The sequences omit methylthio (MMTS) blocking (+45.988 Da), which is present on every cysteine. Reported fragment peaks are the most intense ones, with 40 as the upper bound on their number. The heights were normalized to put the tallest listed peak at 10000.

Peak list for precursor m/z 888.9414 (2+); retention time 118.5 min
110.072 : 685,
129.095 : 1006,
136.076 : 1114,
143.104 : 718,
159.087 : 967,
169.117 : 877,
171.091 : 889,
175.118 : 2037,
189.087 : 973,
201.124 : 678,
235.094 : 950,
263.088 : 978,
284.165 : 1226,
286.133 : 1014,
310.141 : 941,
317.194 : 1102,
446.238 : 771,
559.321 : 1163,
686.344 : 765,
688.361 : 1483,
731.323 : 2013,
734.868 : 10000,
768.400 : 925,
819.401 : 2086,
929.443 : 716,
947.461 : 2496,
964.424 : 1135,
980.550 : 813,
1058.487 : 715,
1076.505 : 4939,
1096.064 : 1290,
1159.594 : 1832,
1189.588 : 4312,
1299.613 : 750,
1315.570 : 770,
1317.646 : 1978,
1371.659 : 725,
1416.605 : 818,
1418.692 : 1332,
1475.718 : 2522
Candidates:
- TSLGTQLEQMELEAAR (secure, 99%)
Chemical formula: C73H125N21O28S
Theoretical neutral mass: 1775.8724 Da
Precursor mass error: -2.3 ppm
Matched intensity: 49%
Bonds covered: 13 of 15
Source protein: Arf-GAP with coiled-coil, ANK repeat and PH domain-containing protein (ACAP1, A0A8V0XEN4)
Species: Gallus gallus
Observed mass: 1775.868 Da
Order not shown by the fragments: T1-S2
Peak assignments:
y9	1076.51
y10	1189.59
y13	1475.72
y8	947.46
y7	819.40
y1	175.12
y11	1317.65
y6	688.36
y12	1418.69
b3-H2O	284.17
y5	559.32
y3	317.19
b2	189.09
y4	446.24
y8-H2O	929.44
y9-H2O	1058.49
internal SL	201.12

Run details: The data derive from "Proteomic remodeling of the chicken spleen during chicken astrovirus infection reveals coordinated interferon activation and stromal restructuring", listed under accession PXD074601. The sample comes from Gallus gallus. The sample: strain: specific-pathogen-free White Leghorn; material: spleen; time: 4 days post-infection. Digestion of the proteins employed trypsin. Data acquired on Q Exactive.